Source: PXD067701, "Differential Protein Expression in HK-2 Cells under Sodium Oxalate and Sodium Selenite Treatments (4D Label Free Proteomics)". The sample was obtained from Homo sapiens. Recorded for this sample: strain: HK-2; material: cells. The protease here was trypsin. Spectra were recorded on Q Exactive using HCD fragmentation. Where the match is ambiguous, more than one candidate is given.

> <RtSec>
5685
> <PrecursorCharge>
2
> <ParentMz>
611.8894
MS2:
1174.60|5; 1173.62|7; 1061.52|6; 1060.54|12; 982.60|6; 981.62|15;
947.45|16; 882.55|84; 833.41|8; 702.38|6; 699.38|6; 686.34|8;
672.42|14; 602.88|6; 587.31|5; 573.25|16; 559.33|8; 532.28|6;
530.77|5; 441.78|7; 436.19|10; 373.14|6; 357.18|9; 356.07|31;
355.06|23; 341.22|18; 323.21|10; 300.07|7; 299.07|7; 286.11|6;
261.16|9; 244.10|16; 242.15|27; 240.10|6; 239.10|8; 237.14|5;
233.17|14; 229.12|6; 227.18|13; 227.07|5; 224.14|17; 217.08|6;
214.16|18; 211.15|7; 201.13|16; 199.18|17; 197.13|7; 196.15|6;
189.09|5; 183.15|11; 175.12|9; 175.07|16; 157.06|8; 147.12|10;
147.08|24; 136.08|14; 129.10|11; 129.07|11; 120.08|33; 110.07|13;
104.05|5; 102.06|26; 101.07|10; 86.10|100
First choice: QLVPILIEAAR
Estimated confidence: 99%
Alternatives: n/a
Mods: none
Chemical formula: C56H99N15O15
Calculated monoisotopic mass: 1221.7445 Da
Precursor error: +16.1 ppm
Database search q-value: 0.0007
Taxon: Homo sapiens
Observed mass: 1221.764 Da
Peptide ends: one end was not made by the enzyme
Annotated peaks:
86.10: imm. L/I
101.07: a1
102.06: imm. E
175.12: y1
214.16: a2
224.14: b2-18
242.15: b2
323.21: b3-18
341.22: b3
441.78: y8^2
559.33: y5
602.88: precursor-18^2
672.42: y6
882.55: y8
981.62: y9